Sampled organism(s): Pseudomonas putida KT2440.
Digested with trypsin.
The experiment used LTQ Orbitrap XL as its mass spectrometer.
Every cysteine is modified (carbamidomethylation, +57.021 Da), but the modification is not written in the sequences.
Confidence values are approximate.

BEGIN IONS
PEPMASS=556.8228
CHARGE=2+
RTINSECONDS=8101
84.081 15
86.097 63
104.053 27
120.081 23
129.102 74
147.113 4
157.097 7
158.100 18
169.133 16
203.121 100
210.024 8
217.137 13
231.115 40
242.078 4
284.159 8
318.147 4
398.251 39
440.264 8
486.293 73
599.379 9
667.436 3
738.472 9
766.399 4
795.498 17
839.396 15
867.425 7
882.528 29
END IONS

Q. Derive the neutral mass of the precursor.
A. The expression (m/z − 1.00728) × 2 evaluates to 1111.631 Da.

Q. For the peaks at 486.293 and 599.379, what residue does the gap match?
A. The gap equals 113.086 and corresponds to leucine or isoleucine (L/I), which has a residue mass of 113.084.

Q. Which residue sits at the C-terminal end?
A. K, that is, lysine.

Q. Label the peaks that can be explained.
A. 147.113 [y1 +K], 486.293 [y4 +PLE], 599.379 [y5 +I], 795.498 [y7 +PV], 398.251 [y7++], 882.528 [y8 +S], 231.115 [b2 +MV], 318.147 [b3 +S], 129.102 [y1-H2O], 203.121 [a2], 284.159 [internal-VSP], 84.081 [imm(K-NH3)], 86.097 [imm(L/I)], 104.053 [imm(M)]

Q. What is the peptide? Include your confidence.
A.
#1 MVSPVIPLEK - 99%